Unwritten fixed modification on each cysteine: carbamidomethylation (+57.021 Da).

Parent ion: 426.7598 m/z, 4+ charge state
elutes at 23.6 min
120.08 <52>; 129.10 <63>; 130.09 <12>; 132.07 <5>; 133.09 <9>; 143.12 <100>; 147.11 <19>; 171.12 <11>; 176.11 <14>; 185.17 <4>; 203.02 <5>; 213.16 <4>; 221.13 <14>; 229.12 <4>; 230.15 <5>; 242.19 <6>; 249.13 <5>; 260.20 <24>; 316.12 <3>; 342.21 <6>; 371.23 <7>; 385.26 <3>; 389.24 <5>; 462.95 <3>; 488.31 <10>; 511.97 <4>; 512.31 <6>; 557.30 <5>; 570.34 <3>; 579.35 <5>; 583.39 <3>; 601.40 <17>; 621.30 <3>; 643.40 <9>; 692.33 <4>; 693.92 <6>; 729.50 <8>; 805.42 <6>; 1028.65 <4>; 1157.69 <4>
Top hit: GIFTKEDALKLVELK [0.90]
Elemental formula: C79H134N18O23
Calculated mass: 1702.9869 Da
Precursor error: +13.6 ppm
Explained intensity: 89%
Cleavages seen: 11 of 14
Source protein: Pyruvate dehydrogenase protein X component, mitochondrial (Pdhx, Q8BKZ9)
Residues: 209-223
Species: Mus musculus
Residues the ladder does not order: G1-I2, D7-L9
Labelled peaks:
imm. F 120.08
y_1-H2O 129.10
y_1-NH3 130.09
a_2 143.12
y_1 147.11
b_2 171.12
internal-LV-CO 185.17
internal-LV 213.16
internal-FT-CO 221.13
internal-VE 229.12
internal-TK 230.15
y_2-H2O 242.19
internal-FT 249.13
y_2 260.20
internal-EDA 316.12
internal-LVE 342.21
y_3-H2O 371.23
y_3 389.24
y_12+++ 462.95
y_4 488.31
y_13+++ 511.97
y_13+++ 13C 512.31
y_10-H2O++ 570.34
y_10++ 579.35
y_5-H2O 583.39
y_5 601.40
y_11++ 643.40
y_12++ 693.92
y_6 729.50
y_9 1028.65
y_10 1157.69

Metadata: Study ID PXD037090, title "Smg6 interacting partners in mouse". organism=Mus musculus. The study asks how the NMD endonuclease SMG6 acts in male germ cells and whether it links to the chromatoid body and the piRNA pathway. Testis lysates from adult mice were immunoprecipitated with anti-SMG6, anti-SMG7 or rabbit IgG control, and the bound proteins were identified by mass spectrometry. Conditions of this sample: material: testis lysate; treatment: immunoprecipitation with anti-SMG7. The peptides result from digestion with trypsin. Precursors were fragmented using HCD; instrument: LTQ Orbitrap Elite.